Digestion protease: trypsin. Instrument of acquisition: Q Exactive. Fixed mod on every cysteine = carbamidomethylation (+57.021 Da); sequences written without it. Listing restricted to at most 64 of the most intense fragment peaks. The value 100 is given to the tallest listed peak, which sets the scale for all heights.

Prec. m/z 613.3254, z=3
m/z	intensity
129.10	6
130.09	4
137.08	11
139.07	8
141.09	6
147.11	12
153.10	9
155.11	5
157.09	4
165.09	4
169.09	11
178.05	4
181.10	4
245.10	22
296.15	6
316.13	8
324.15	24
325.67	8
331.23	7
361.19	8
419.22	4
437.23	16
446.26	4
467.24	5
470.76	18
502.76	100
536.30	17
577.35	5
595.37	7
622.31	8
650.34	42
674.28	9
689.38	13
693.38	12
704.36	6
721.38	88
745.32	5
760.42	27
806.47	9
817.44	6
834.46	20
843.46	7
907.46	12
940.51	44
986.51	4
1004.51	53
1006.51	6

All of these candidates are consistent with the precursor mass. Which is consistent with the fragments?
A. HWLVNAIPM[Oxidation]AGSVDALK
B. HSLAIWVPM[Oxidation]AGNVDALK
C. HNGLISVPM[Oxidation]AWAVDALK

A, peptide HWLVNAIPM[Oxidation]AGSVDALK. Matched b and y ions by option: 16 for A, 3 for B and 3 for C.

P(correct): 99%
Assignments: y10²⁺ = 502.76; b6 = 721.38; y10 = 1004.51; y10-CH4SO = 940.51; b5 = 650.34; y8 = 760.42; b2 = 324.15; int PM[Oxidation] = 245.10; b7 = 834.46; y10-CH4SO²⁺ = 470.76; b4 = 536.30; b3 = 437.23; y7 = 689.38; y9 = 907.46; y1 = 147.11; a6 = 693.38; a7 = 806.47; b5²⁺ = 325.67; int PM[Oxidation]A = 316.13; b6²⁺ = 361.19; y9-CH4SO = 843.46; y3 = 331.23; y1-H2O = 129.10; a2 = 296.15; b7-NH3 = 817.44; y1-NH3 = 130.09; b3-H2O = 419.22; y4 = 446.26; y10-H2O = 986.51